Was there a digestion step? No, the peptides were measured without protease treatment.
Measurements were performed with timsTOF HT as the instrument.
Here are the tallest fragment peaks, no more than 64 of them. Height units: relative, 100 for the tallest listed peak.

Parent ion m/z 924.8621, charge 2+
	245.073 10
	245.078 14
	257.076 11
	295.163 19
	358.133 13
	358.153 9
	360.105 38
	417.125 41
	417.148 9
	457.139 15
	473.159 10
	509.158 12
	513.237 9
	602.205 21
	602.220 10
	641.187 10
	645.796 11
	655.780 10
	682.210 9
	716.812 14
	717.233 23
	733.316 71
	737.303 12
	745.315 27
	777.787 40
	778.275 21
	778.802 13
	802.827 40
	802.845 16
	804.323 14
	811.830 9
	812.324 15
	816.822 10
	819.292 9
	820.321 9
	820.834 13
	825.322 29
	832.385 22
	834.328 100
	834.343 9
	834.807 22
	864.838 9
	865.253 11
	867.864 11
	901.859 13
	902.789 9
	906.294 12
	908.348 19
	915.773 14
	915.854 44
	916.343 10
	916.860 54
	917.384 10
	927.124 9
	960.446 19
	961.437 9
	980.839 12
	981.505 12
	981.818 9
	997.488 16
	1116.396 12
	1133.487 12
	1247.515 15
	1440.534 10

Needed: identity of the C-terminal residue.
It is tyrosine (Y).

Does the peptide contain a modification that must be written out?
No, none to report.

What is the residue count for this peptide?
It contains 17 residues.

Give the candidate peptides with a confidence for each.
DEDGGQDGDQVGHEDLY
Confidence in the match: confident, 99%

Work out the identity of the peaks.
295.163,y2
733.316,y6
832.385,y7
960.446,y8
1247.515,y11
716.812,y13++
745.315,y14++
802.827,y15++
245.078,b2
360.105,b3
417.125,b4
602.205,b6
717.233,b7
1116.396,b11
777.787,b15++
834.328,b16++
825.322,b16-H2O++
915.854,precursor-H2O++
916.343,precursor-NH3++

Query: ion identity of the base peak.
The ion b16++ gives the peak at m/z 834.328; it corresponds to the first 16 residues (DEDGGQDGDQVGHEDL), charge 2+.

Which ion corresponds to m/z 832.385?
Peak m/z 832.385 -> y7: the last 7 residues (VGHEDLY), charge 1+.

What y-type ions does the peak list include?
y2, y6, y7, y8, y11, y13, y14 and y15.

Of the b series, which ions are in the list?
b2, b3, b4, b6, b7, b11, b15 and b16.